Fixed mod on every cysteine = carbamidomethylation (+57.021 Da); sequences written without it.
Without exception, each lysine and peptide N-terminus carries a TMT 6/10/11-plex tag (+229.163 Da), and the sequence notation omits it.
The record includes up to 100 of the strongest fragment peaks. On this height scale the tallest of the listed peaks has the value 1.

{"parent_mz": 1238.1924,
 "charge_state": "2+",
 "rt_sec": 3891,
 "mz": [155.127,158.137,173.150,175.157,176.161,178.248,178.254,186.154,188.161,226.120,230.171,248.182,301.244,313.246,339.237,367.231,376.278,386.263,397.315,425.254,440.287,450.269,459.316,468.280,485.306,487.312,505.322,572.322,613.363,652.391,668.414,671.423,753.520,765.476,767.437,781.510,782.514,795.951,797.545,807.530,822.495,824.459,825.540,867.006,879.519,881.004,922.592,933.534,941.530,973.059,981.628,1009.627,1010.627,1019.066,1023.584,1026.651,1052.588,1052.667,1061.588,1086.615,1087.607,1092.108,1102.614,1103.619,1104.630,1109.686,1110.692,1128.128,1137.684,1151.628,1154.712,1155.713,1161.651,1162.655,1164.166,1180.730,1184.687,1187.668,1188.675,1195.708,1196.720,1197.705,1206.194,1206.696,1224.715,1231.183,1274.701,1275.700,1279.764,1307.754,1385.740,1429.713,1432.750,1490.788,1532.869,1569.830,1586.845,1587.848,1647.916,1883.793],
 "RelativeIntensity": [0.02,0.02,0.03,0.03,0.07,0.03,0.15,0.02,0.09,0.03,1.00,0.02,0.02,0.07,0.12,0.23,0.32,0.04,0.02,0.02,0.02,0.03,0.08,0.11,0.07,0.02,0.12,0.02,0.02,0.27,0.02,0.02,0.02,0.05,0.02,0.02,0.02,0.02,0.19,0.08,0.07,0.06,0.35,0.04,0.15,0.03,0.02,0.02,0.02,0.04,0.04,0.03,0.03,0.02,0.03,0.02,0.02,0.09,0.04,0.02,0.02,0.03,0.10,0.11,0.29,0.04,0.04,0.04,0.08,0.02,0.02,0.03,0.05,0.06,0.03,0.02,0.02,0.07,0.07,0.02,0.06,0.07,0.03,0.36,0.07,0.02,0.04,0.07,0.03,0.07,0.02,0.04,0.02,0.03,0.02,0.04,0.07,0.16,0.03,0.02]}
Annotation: 376.28 y1, 505.32 y2, 652.39 y3, 765.48 y4, 822.50 y5, 879.52 y6, 1104.63 y8, 367.23 b1, 468.28 b2, 825.54 b3, 922.59 b4, 1009.63 b5, 1137.68 b6, 1224.72 b7, 487.31 y2-H2O, 1086.62 y8-H2O, 1087.61 y8-NH3, 1187.67 y9-CH4SO, 1274.70 y10-CH4SO, 1586.85 y13-CH4SO, 450.27 b2-H2O, 807.53 b3-H2O, 1206.70 b7-H2O, 1307.75 b8-CH4SO, 1532.87 b10-CH4SO, 339.24 a1, 440.29 a2, 797.55 a3, 981.63 a5, 1109.69 a6, 1196.72 a7, 1206.19 p-CH4SO++, 226.12 internal PQ, 459.32 internal TK, 230.17 whole tag, 1010.63 b5 13C, 1110.69 a6 13C, 1188.68 y9-CH4SO 13C
Matches:
  HTKPSQSM[+15.9949]PQGGIFEK, 99%
Theoretical neutral mass: 2474.3560 Da
Mass error: +5.7 ppm
Share of listed intensity explained: 66%
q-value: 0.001
From protein: Large ribosomal subunit protein uL24 (rplX, Q250M1)
Position in protein: 51-66
Taxon: Desulfitobacterium hafniense
Precursor neutral mass: 2474.370 Da
Order not shown by the fragments: P9-Q10

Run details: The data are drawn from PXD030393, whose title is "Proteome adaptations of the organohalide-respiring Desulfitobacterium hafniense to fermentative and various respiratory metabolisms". Organism(s): Desulfitobacterium hafniense DCB-2. The sample: strain: DCB-2; material: cells; extract: OFF-Gel peptide fraction; fraction: 11. Protease used: trypsin. Note that the data were acquired on Orbitrap Fusion Lumos with HCD fragmentation.